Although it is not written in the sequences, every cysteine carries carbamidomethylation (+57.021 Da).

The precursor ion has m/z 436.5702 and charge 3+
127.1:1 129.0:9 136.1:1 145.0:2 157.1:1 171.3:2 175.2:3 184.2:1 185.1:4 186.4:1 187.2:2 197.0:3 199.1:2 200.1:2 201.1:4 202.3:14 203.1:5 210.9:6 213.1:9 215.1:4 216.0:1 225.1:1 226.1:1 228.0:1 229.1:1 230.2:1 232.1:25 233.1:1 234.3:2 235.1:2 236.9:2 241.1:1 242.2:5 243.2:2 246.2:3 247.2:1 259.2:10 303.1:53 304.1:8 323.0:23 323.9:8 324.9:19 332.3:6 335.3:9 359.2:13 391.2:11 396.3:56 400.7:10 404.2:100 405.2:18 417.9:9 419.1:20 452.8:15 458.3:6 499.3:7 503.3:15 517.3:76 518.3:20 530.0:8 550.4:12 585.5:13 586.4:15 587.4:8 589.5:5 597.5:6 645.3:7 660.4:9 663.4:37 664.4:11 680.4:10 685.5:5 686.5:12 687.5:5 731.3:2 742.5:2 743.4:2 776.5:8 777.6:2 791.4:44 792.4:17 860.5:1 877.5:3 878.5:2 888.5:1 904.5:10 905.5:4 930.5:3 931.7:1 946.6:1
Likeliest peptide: LSSGGVYQLEVR, probability 0.55; or none of these, probability 0.45
Measured neutral mass: 1306.689 Da
Marked peaks:
- y1, 175.2
- y3++, 202.3
- y5++, 323.0
- y6++, 404.2
- b2, 201.1
- y4-NH3, 499.3
- b6-H2O++, 242.2

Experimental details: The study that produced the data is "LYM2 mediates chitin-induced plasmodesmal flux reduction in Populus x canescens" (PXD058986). The biological source of the sample is Populus tremula x Populus alba. Conditions of this sample: strain: INRA 717-1B4; material: leaf; extract: chitin bead affinity pull-down, SDS-PAGE gel slice in-gel tryptic digest. Protein digestion was performed with trypsin. Run on LTQ Orbitrap Velos. Low-resolution MS/MS; allow 0.5 m/z on fragment masses.